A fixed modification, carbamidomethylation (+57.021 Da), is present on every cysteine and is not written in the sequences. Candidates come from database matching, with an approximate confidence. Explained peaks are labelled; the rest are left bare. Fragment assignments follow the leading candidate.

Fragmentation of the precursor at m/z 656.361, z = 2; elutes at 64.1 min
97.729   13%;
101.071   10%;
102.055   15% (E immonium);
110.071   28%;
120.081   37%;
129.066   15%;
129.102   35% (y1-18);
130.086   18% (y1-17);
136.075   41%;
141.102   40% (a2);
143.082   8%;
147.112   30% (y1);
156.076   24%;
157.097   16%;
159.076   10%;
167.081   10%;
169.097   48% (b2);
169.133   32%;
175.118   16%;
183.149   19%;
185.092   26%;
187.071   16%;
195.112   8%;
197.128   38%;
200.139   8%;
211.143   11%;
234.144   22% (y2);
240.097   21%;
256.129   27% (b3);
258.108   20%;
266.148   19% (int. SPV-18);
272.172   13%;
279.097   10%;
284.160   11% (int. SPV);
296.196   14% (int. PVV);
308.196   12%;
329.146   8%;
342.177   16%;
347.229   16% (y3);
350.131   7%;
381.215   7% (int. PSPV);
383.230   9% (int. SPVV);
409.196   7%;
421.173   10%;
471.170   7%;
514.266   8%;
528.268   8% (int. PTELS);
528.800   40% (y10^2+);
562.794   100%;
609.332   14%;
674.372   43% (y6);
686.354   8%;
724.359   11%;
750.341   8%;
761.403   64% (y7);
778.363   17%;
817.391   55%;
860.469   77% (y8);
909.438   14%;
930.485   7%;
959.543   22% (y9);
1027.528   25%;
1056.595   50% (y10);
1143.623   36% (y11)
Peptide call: APSPVVSPTELSK
Conf.: very strong, 99%
Also possible: none found
Explained intensity: 45%; Neutral mass: 1310.707 Da

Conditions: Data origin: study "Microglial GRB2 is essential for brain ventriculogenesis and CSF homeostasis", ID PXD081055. The sample was sourced from Mus musculus. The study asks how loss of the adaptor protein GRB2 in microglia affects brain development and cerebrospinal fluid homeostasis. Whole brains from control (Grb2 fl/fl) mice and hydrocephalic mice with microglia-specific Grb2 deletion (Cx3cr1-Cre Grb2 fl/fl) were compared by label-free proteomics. Experimental condition: material: whole brain; genotype: wild type (Grb2 fl/fl control). The proteins were cleaved with trypsin. Acquisition details: instrument Q Exactive Plus, fragmentation HCD.